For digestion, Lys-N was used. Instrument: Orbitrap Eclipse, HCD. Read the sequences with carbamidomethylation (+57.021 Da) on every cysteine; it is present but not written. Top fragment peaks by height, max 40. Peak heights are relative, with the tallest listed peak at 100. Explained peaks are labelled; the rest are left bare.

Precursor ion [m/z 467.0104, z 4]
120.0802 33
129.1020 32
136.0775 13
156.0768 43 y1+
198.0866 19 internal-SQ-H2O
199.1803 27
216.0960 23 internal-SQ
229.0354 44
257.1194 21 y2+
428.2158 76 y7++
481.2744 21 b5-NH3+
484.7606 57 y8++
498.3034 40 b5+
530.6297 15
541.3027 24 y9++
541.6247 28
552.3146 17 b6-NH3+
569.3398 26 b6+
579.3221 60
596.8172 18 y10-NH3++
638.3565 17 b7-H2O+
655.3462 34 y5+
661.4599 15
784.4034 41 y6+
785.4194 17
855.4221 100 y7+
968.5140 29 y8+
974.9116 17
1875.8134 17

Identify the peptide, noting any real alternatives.
KALQGASQIIAEIRETH, probability 99%

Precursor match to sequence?
The computed m/z is 467.0114; the error is therefore -2.2 ppm.

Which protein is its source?
Dynamin-1-like protein (DNM1L, O00429), residues 718 to 734.

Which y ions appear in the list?
y1, y2, y5, y6, y7, y8 and y9.

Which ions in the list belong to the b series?
b5 and b6.